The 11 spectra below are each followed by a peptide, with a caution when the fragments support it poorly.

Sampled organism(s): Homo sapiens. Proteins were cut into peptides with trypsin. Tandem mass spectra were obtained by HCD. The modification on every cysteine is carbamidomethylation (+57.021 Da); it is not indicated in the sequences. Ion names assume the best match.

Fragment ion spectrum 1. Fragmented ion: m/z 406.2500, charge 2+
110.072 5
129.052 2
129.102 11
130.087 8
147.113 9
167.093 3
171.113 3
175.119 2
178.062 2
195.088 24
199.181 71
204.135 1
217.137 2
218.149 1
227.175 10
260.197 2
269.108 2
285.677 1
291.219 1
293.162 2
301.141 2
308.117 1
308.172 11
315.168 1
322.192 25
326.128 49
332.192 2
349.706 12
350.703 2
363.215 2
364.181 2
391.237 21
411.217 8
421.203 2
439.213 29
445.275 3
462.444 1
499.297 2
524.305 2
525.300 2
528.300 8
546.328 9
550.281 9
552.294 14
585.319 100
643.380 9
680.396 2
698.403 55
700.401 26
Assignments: 110.072 immonium H, 129.102 y1-H2O, 130.087 y1-NH3, 147.113 y1, 167.093 internal GH-CO, 171.113 internal IG, 195.088 internal GH, 199.181 a2, 227.175 b2, 260.197 y2, 269.108 internal HM, 293.162 y5++, 308.172 internal IGH, 326.128 internal GHM, 349.706 y6++, 391.237 y3, 439.213 internal IGHM, 524.305 a5, 528.300 y4, 552.294 b5, 585.319 y5, 698.403 y6
ID: IIGHMLK
Probability: 90%
Mods: none | Calculated monoisotopic mass: 810.4786 Da | Intensity explained: 78%

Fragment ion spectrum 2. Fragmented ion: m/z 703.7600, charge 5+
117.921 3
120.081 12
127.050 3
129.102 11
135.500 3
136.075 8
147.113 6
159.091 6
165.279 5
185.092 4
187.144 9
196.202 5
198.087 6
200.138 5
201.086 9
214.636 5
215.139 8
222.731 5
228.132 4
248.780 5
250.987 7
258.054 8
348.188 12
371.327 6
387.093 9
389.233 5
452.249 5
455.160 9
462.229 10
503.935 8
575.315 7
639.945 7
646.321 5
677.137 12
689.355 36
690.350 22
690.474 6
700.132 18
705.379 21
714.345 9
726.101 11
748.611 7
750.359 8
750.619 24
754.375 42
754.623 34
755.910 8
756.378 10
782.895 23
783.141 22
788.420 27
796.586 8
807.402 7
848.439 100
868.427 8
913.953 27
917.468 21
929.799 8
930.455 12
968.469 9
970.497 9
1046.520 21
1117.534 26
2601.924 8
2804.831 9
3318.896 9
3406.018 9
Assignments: 120.081 immonium F, 129.102 y1-H2O, 147.113 y1, 187.144 a2, 200.138 internal NL-CO, 201.086 internal AE, 215.139 b2, 228.132 internal NL, 348.188 y4, 462.229 y5, 503.935 b14+++, 575.315 y6, 689.355 y7, 750.359 y15-H2O++, 788.420 y8, 848.439 b16++, 913.953 b17++, 917.468 y9, 970.497 b18++, 1046.520 y10, 1117.534 y11
ID: TIGTKPVAHIDQFTADMLGSAELAEEVNLNGSGK with an M+1 precursor
Probability: 90%
Mods: none | Calculated monoisotopic mass: 3512.7457 Da | Intensity explained: 44%

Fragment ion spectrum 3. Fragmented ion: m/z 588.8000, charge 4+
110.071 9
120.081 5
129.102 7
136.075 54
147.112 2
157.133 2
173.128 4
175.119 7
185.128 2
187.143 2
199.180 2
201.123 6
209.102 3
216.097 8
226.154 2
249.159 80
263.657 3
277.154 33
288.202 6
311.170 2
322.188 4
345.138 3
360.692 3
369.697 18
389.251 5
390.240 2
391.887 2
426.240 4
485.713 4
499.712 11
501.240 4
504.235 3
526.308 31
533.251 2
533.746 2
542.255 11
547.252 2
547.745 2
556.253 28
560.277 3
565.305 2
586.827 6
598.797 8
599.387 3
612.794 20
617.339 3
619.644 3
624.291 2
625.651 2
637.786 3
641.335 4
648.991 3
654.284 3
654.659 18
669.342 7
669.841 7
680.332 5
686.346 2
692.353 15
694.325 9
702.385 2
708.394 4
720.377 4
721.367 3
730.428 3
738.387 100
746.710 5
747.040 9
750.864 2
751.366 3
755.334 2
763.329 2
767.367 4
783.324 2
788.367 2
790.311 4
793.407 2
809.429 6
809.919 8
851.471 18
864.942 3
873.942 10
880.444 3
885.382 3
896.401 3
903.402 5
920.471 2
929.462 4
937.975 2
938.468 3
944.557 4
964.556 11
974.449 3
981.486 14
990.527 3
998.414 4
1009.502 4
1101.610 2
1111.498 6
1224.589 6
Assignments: 110.071 immonium H, 136.075 immonium Y, 173.128 internal IS-CO, 175.119 y1, 201.123 internal IS, 209.102 internal AH, 216.097 internal SQ, 249.159 a2, 263.657 y4++, 277.154 b2, 288.202 y2, 322.188 y8+++, 345.138 internal SQE, 360.692 y6-H2O++, 369.697 y6++, 389.251 y3, 390.240 b3, 426.240 y7++, 526.308 y4, 586.827 y10++, 625.651 y16+++, 641.335 y5, 654.659 y17+++, 692.353 y18+++, 694.325 b12++, 708.394 y12++, 720.377 y6-H2O, 721.367 y6-NH3, 738.387 y6, 746.710 y19+++, 747.040 y19+++ iso1, 750.864 b13++, 751.366 b13++ iso1, 809.429 y14++, 851.471 y7, 864.942 y15-H2O++, 873.942 y15++, 929.462 y16-NH3++, 937.975 y16++, 964.556 y8, 981.486 y17++, 1101.610 y9
ID: LYISQESDKDAHLIPDHTIR with an M+1 precursor
Probability: 90%
Mods: none | Calculated monoisotopic mass: 2350.1917 Da | Intensity explained: 68%

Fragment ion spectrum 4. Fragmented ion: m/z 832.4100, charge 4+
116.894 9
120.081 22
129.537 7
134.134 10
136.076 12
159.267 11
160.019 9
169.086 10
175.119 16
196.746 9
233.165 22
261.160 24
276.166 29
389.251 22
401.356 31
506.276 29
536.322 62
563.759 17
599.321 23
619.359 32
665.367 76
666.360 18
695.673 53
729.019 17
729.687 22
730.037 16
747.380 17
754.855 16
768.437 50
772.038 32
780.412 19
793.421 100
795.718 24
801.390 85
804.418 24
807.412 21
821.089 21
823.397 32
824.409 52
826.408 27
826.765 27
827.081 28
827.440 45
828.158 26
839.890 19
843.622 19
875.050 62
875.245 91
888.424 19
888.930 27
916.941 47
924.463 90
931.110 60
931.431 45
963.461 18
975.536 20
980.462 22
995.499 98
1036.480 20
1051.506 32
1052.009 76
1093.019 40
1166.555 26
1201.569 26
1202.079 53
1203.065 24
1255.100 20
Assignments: 120.081 immonium F, 175.119 y1, 233.165 a2, 261.160 b2, 276.166 y2, 389.251 y3, 536.322 y4, 665.367 y5, 747.380 y13++, 793.421 y6, 801.390 b24+++, 888.424 b17++, 888.930 b17++ iso1, 916.941 b18++, 924.463 y7, 995.499 y8, 1051.506 b21++, 1052.009 b21++ iso1, 1093.019 b22-H2O++, 1201.569 b24++, 1202.079 b24++ iso1
ID: FLSGTSPHGTNQHSPQVGPTATQAMQEFLTR with an M+1 precursor
Probability: 90%
Mods: none | Calculated monoisotopic mass: 3324.5946 Da | Intensity explained: 45%

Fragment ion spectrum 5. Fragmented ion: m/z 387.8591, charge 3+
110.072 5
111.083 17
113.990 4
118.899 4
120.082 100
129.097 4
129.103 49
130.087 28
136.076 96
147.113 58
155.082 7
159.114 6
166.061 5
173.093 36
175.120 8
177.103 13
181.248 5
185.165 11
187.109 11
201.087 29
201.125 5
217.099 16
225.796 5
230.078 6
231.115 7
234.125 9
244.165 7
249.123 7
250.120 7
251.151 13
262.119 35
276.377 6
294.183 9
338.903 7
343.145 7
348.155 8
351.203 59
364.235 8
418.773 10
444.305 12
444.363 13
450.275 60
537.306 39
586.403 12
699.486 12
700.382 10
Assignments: 120.082 immonium F, 129.103 y1-H2O, 130.087 y1-NH3, 136.076 immonium Y, 147.113 y1, 159.114 internal SV-CO, 173.093 a2, 187.109 internal SV, 201.087 b2, 234.125 internal FN-CO, 262.119 internal FN, 294.183 y2, 348.155 b3, 351.203 y3, 450.275 y4, 537.306 y5
ID: AEFNYSVGFK
Probability: 99%
Mods: none | Calculated monoisotopic mass: 1160.5502 Da | Intensity explained: 71%

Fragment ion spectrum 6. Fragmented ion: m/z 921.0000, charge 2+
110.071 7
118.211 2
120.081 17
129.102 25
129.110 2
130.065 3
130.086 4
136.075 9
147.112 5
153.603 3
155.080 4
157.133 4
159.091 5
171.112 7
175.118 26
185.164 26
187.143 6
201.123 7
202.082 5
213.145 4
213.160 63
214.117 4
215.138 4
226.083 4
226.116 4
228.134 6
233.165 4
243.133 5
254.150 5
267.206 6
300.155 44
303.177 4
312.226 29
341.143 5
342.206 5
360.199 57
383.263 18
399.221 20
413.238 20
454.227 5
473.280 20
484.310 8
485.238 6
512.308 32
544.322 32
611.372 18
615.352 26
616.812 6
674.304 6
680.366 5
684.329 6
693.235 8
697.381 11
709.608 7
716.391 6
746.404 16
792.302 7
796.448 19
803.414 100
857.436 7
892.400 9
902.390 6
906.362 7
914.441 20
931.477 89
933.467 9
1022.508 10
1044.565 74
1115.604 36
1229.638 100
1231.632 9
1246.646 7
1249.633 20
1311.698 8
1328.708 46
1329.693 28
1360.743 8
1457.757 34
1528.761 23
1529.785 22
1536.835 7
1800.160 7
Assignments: 171.112 internal VA, 175.118 y1, 185.164 a2, 213.160 b2, 214.117 internal VN, 300.155 internal VAE, 303.177 y2, 312.226 b3, 360.199 y3, 383.263 b4, 399.221 internal VAEV, 413.238 internal LVAE, 473.280 y4, 484.310 a5, 512.308 b5, 544.322 y5, 611.372 b6, 615.352 y6, 746.404 y7, 796.448 b8, 803.414 y8, 914.441 y9-NH3, 931.477 y9, 1044.565 y10, 1115.604 y11, 1229.638 y12, 1311.698 y13-NH3, 1328.708 y13, 1457.757 y14, 1528.761 y15
ID: VLVAEVNALQGMAAIGQR with an M+1 precursor
Probability: 90%
Mods: none | Calculated monoisotopic mass: 1839.0037 Da | Intensity explained: 72%

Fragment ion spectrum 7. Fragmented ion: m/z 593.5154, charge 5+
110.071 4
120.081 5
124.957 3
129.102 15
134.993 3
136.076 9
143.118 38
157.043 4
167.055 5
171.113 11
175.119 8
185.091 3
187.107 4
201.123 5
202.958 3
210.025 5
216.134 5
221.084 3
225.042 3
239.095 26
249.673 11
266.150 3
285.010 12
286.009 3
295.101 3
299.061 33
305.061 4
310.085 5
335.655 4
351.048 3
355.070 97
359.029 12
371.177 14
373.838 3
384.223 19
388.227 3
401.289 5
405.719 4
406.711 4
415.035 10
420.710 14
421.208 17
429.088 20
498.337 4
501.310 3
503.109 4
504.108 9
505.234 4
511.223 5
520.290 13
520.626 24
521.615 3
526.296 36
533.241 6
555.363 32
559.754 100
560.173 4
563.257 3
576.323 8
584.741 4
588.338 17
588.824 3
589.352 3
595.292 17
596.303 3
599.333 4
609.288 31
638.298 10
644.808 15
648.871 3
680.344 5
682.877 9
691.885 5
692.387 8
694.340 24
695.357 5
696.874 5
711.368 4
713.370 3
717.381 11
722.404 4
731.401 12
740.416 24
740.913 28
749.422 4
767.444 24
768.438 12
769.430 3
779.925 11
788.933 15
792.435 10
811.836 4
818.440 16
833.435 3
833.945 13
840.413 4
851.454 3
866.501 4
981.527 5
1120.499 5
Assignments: 110.071 immonium H, 136.076 immonium Y, 143.118 a2, 171.113 b2, 175.119 y1, 249.673 y4++, 384.223 y7++, 401.289 y3, 420.710 b8++, 498.337 y4, 526.296 y15+++, 555.363 y5, 644.808 b12++, 682.877 y13-H2O++, 691.885 y13++, 694.340 b13++, 731.401 y14-H2O++, 740.416 y14++, 740.913 y14++ iso1, 749.422 y7-H2O, 767.444 y7, 779.925 y15-H2O++, 788.933 y15++, 840.413 b8, 866.501 y8, 981.527 y9
ID: GLPPSNHHAVYDVPPSVSKDVPDGPLLR
Probability: 90%
Mods: none | Calculated monoisotopic mass: 2962.5301 Da | Intensity explained: 33%

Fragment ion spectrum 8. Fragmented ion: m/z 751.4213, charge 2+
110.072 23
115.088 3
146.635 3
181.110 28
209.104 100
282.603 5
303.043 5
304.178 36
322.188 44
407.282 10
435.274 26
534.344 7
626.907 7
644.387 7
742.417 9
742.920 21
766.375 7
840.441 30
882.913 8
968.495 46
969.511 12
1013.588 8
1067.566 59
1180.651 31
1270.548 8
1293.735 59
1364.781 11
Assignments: 110.072 immonium H, 181.110 a2, 209.104 b2, 304.178 b3-H2O, 322.188 b3, 407.282 a4, 435.274 b4, 534.344 b5, 644.387 b6-H2O, 742.417 prec-H2O++, 840.441 y7, 968.495 y8, 1067.566 y9, 1180.651 y10, 1293.735 y11, 1364.781 y12
ID: HALIVQGFSFLNR
Probability: 99%
Mods: none | Calculated monoisotopic mass: 1500.8201 Da | Intensity explained: 86%

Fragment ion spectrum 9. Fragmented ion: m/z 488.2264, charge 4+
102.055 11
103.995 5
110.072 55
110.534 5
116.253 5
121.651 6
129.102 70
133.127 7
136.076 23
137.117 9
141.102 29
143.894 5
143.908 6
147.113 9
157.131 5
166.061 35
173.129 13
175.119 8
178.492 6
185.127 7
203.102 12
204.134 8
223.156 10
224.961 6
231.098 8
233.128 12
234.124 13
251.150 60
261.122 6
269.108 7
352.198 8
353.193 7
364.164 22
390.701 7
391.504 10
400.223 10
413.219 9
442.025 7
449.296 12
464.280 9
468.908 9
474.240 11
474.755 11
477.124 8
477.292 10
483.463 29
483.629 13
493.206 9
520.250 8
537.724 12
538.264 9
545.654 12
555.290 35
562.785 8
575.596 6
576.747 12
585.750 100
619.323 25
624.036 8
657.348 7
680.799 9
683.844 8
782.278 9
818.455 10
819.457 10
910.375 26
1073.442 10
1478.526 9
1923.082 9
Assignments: 102.055 immonium E, 110.072 immonium H, 129.102 y1-H2O, 136.076 immonium Y, 147.113 y1, 204.134 y2, 223.156 a2, 251.150 b2, 352.198 b3, 364.164 y3, 390.701 b6++, 493.206 y4, 576.747 y9-H2O++, 585.750 y9++, 782.278 y6, 910.375 y7, 1073.442 y8
ID: IHTEQK(carb)PYKCEECGK
Probability: 75%
Other contenders: (carb)-IHTEQKPYKCEECGK [25%]
The site of the modification is ambiguous.

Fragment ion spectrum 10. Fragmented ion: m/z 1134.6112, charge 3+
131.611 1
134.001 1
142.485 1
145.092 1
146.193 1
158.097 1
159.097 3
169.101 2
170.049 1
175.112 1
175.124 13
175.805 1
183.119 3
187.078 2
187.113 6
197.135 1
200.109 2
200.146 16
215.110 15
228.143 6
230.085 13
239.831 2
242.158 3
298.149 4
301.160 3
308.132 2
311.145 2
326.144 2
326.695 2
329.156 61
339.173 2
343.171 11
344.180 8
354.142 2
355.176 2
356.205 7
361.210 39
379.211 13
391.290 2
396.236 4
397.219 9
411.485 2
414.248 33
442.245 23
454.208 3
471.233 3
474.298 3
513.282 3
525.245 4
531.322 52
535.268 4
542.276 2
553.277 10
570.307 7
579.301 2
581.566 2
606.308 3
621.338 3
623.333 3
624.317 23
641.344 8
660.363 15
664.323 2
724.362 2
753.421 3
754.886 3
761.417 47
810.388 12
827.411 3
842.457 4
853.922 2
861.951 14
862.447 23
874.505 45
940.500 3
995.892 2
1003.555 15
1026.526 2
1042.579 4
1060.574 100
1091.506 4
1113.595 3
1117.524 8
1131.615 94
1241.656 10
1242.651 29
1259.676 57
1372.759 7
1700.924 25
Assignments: -
ID: (carb)-LSRQGIIFKNSKTGKVDNIQAGELTEGIWR
Probability: 60%
Other contenders: APSPGDVLLEVNGTPVSGLTNRDTLAVIRHFR [15%]; another sequence or form [25%]
Another sequence also explains some of the peaks.

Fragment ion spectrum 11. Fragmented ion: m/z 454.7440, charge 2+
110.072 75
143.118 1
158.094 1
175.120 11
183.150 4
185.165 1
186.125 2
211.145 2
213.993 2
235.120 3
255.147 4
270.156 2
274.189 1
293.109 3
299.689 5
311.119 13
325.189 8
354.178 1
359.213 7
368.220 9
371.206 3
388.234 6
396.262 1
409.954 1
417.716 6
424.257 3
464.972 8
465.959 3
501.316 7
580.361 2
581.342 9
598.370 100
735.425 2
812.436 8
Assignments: 110.072 immonium H, 158.094 y1-NH3, 175.120 y1, 183.150 internal PI-CO, 211.145 internal PI, 235.120 internal HP, 274.189 y2, 293.109 b2-H2O, 299.689 y5++, 311.119 b2, 325.189 internal PIN, 368.220 y6++, 371.206 y3-NH3, 388.234 y3, 424.257 internal PINV, 501.316 y4, 581.342 y5-NH3, 598.370 y5, 735.425 y6
ID: (ac)-MHPINVR
Probability: 99%
Mods: acetylation on the N-terminus | Calculated monoisotopic mass: 907.4698 Da | Intensity explained: 85%